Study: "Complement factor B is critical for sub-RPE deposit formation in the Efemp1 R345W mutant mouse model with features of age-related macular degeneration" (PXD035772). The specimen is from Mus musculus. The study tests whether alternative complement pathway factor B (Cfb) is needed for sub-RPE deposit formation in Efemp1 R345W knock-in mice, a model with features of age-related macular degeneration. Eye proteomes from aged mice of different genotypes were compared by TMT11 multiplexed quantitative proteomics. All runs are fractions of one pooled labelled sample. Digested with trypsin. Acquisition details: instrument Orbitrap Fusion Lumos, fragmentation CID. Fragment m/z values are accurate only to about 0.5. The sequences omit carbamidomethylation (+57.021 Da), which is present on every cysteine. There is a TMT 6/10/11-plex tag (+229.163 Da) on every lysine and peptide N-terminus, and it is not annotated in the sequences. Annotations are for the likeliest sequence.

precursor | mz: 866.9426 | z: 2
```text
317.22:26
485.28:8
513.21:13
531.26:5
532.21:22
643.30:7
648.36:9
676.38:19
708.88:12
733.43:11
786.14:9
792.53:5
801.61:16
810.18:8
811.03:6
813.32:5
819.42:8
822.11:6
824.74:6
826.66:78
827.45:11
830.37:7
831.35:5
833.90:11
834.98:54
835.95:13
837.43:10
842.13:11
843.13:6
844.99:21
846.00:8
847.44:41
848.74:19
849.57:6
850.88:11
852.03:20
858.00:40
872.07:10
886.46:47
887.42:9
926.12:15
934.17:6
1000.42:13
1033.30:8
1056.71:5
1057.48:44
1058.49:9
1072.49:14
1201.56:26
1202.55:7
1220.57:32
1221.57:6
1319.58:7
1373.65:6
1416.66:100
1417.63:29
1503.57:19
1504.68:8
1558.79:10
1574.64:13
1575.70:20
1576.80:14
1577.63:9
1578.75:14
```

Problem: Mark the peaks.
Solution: y5 = 532.21, y8 = 886.46, y9 = 1000.42, y10 = 1057.48, y11 = 1220.57, y12 = 1319.58, y13 = 1416.66, y13++ = 708.88, b1 = 317.22, b3 = 513.21, b4 = 676.38, b5 = 733.43, b6 = 847.44, b8 = 1072.49, b9 = 1201.56, b11 = 1373.65, b13 = 1558.79, y6-H2O = 643.30, b6-NH3 = 830.37, a3 = 485.28, a4 = 648.36, a6 = 819.42, p-H2O++ = 858.00, y8 isotope = 887.42, y10 isotope = 1058.49, y11 isotope = 1221.57, y13 isotope = 1417.63

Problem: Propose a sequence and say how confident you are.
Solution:
- SPVYGNPQETAQGR - 99%

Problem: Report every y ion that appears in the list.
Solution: y5, y8, y9, y10, y11, y12 and y13.